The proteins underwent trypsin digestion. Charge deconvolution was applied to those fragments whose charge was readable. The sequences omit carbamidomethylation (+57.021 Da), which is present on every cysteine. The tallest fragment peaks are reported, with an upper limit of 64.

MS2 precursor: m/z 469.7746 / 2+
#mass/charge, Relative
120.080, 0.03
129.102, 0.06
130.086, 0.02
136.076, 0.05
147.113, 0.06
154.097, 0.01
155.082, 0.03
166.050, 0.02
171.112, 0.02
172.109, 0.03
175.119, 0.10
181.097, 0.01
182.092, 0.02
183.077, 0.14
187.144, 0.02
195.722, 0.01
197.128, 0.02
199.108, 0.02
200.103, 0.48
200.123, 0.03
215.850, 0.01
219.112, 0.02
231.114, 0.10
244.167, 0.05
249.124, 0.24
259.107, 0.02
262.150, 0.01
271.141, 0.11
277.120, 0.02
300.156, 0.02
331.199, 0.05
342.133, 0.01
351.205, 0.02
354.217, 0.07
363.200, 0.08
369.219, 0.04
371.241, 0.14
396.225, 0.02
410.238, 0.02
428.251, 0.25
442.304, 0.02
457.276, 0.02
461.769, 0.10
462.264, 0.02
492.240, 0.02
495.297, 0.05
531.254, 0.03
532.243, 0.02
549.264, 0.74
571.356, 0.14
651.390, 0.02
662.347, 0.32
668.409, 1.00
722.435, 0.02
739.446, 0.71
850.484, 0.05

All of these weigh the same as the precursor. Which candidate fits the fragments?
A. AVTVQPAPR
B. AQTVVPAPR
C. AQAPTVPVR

Select C (AQAPTVPVR). b and y ions matched to peaks: 2 for A, 3 for B and 7 for C.

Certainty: very high, 98%
Fragment matches: internal-PT-CO (171.112), a_2 (172.109), y_1 (175.119), internal-PT-H2O (181.097), b_2-H2O (182.092), b_2-NH3 (183.077), internal-VP (197.128), internal-PT (199.108), b_2 (200.103), b_3 (271.141), y_3-NH3 (354.217), y_3 (371.241), y_5 (571.356), y_6 (668.409), y_7 (739.446), y_8-NH3 (850.484)